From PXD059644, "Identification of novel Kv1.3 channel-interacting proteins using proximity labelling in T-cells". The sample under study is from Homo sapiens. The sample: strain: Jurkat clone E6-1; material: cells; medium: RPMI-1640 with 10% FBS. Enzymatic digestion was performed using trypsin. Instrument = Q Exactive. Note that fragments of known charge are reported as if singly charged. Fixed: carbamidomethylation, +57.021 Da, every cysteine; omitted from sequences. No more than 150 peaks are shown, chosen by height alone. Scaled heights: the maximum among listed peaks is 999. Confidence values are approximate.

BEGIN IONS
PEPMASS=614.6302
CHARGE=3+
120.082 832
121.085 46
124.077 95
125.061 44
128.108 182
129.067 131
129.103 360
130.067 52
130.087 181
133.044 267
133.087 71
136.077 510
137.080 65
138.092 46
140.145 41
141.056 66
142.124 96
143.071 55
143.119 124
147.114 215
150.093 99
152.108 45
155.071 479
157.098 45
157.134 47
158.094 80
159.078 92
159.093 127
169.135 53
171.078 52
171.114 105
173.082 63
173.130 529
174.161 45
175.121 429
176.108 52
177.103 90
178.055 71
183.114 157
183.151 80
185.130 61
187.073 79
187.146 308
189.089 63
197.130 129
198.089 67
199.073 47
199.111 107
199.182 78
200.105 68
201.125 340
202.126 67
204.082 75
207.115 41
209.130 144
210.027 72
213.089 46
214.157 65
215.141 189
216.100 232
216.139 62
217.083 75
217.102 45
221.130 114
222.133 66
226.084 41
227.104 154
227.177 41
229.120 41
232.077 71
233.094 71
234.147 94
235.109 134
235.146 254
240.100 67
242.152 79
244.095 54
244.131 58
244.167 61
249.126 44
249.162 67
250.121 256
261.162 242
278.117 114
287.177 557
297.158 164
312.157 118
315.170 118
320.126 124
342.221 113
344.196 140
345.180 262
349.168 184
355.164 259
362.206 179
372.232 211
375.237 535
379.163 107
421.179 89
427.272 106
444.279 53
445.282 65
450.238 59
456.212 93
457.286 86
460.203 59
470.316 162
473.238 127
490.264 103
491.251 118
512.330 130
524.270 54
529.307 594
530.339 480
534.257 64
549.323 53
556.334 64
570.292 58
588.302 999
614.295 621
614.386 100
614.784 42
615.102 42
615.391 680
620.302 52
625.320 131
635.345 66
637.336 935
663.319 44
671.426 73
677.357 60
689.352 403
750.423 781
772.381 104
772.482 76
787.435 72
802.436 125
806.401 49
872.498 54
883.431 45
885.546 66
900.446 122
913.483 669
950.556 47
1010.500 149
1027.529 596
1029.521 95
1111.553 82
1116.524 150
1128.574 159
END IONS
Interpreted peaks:
  147.114 y1+
  234.147 y2+
  362.206 y3+
  491.251 y4+
  588.302 y5+
  689.352 y6+
  345.180 y6++
  802.436 y7+
  215.141 b2+
  534.257 b5+
  129.103 y1-H2O+
  130.087 y1-NH3+
  216.139 y2-H2O+
  344.196 y3-H2O+
  473.238 y4-H2O+
  570.292 y5-H2O+
  197.130 b2-H2O+
  312.157 b3-H2O+
  663.319 b6-H2O+
  187.146 a2+
  320.126 internal DFG
  355.164 internal PEQ
  456.212 internal TPEQ
  120.082 immonium F
  133.044 immonium C(cam)
  121.085 immonium F isotope
Call: LTDFGFCAQITPEQSK (confidence 0.99)
PTMs: only the fixed ones
Chemical formula: C81H124N20O27S
Bonds covered: 9 of 15
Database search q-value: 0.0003
Order not shown by the fragments: L1-T2, D3-G5, F6-Q9